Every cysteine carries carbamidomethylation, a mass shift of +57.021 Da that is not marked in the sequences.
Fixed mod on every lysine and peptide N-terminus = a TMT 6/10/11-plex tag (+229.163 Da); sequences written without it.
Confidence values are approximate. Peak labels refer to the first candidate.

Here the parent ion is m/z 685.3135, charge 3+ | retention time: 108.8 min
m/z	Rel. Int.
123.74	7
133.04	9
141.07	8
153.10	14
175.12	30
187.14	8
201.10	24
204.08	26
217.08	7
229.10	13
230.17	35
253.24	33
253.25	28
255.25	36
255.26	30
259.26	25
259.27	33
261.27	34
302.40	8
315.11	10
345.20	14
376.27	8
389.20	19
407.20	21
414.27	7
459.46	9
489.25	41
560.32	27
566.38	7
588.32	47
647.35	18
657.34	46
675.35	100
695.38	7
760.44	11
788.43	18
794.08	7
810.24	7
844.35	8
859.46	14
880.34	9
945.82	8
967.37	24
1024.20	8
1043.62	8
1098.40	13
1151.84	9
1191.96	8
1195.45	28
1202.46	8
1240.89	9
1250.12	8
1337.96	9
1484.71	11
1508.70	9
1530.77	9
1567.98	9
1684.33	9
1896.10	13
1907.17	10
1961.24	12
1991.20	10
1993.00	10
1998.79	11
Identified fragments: 175.12 y1 +R | 407.20 y3 +TM | 880.34 y7 | 967.37 y8 +S | 1098.40 y9 +M | 345.20 b1 +D | 489.25 b3 +SG | 588.32 b4 +V | 675.35 b5 +S | 788.43 b6 +L | 859.46 b7 +A | 389.20 y3-H2O | 657.34 b5-H2O | 560.32 a4 | 647.35 a5 | 760.44 a6 | 230.17 cleaved tag
Candidates, best first:
1. DSGVSLAPMSENDDTMR, 0.99
Modified residues: only the fixed ones
Chemical formula: C79[13C]4H137N22[15N]O33S2
Calculated monoisotopic mass: 2052.9295 Da
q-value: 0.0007
Taxon: Mytilus galloprovincialis
Measured neutral mass: 2052.919 Da
Stretches of unproven order: S2-G3, E11-D14, T15-M16

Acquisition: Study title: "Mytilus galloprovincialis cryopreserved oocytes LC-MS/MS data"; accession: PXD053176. The material is from Mytilus galloprovincialis. Sample conditions: material: oocytes; multiplexed conditions: seawater control, DMSO 1.5 M, ethylene glycol 1.5 M, each cryoprotectant with flash freezing or monitored slow freezing; fraction: 1. Digestion was done with trypsin. Acquisition instrument: LTQ Orbitrap Elite.